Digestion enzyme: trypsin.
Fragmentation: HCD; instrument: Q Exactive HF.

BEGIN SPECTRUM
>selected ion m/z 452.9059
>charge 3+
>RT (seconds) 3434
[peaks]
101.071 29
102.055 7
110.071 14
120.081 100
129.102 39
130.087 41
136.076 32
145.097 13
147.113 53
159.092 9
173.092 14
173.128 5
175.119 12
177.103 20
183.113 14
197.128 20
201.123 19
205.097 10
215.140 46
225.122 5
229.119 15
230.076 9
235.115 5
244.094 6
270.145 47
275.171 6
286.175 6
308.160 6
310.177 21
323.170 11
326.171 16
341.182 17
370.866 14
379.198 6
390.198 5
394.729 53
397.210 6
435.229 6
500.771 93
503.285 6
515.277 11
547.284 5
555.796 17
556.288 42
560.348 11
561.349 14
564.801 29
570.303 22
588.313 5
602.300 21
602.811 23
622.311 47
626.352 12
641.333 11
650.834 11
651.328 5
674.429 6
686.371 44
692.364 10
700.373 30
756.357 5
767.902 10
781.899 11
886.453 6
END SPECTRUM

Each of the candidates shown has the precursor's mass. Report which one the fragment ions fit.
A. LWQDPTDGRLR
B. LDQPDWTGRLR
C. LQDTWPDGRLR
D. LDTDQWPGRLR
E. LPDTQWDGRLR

Option B, LDQPDWTGRLR. Matched b and y ion counts: 2 for A, 6 for B, 3 for C, 4 for D and 3 for E.

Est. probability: 99%
Peak annotations: 101.071 -> immonium Q, 159.092 -> immonium W, 175.119 -> y1+, 201.123 -> a2+, 229.119 -> b2+, 394.729 -> y6++, 500.771 -> y8++, 555.796 -> y9-H2O++, 556.288 -> y9-NH3++, 564.801 -> y9++, 622.311 -> y10++, 886.453 -> y7-NH3+